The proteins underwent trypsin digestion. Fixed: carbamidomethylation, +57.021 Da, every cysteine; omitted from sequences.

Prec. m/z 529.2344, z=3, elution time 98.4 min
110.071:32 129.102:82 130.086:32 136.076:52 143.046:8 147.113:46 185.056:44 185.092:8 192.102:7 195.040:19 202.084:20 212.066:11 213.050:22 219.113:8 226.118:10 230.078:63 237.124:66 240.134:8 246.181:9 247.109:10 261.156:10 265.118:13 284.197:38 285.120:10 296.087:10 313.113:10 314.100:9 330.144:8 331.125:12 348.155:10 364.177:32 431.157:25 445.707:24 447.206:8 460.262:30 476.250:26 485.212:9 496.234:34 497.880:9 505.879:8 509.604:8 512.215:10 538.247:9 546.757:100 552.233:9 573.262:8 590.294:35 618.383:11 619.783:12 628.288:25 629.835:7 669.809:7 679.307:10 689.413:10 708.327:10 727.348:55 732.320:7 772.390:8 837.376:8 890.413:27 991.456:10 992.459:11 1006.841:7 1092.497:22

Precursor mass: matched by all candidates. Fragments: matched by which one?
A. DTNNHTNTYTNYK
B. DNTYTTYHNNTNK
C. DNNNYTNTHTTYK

B
b and y ions matched in the spectrum: 3 for A, 15 for B and 2 for C.

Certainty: 99%
Peak labels: y1 at 147.113; y2 at 261.156; y4 at 476.250; y5 at 590.294; y6 at 727.348; y6^2 at 364.177; y7 at 890.413; y7^2 at 445.707; y8 at 991.456; y8^2 at 496.234; y9 at 1092.497; y9^2 at 546.757; y10^2 at 628.288; b2 at 230.078; b3 at 331.125; y1-H2O at 129.102; y1-NH3 at 130.086; y5-NH3 at 573.262; y9-NH3^2 at 538.247; y11-H2O^2 at 669.809; b2-H2O at 212.066; b2-NH3 at 213.050; b3-H2O at 313.113; b3-NH3 at 314.100; a2 at 202.084; internal TY-CO at 237.124; internal TY-H2O at 247.109; internal TY at 265.118; H immonium at 110.071; Y immonium at 136.076; y8 M+1 at 992.459